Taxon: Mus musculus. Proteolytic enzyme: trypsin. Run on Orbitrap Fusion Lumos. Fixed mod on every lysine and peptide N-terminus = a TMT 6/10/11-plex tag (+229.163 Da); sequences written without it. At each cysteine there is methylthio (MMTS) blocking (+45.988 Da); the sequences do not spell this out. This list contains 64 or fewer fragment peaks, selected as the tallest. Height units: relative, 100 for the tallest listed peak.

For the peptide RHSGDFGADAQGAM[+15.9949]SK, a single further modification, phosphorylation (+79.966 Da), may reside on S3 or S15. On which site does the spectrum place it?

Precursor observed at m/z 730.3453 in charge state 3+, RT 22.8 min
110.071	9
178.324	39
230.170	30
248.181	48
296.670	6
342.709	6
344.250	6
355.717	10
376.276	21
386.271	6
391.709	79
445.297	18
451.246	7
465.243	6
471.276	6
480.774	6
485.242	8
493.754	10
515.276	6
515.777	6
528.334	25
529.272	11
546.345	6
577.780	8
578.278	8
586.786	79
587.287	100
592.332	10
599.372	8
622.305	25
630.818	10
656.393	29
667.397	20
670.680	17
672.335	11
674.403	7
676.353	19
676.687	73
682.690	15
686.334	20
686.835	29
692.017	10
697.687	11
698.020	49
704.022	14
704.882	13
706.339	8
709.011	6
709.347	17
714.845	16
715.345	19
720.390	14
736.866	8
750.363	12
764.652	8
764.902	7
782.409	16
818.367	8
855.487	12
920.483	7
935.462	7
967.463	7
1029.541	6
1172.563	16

So it is S15: RHSGDFGADAQGAM[+15.9949]S[+79.9663]K. What is seen for b5++ at 391.709, b9++ at 586.786 and b10++ at 622.305 fits S15 and does not fit S3.

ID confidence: firm, 99%
Explained peaks: H immonium (110.07), intact tag (230.17), y3-H3PO4++ (296.67), y1 (376.28), b1 (386.27), b5++ (391.71), y2-H3PO4 (445.30), b6++ (465.24), b7-NH3++ (485.24), b7++ (493.75), b8++ (529.27), b9-H2O++ (577.78), b9-NH3++ (578.28), b9++ (586.79), b9++ iso1 (587.29), y3-H3PO4 (592.33), b10++ (622.31), b11++ (686.33), b11++ iso1 (686.84), precursor-H3PO4+++ (697.69), precursor-CH4SO+++ (709.01), b12++ (714.85), b12++ iso1 (715.35), y5-H3PO4 (720.39), b13++ (750.36), b5 (782.41), y5 (818.37), b9 (1172.56)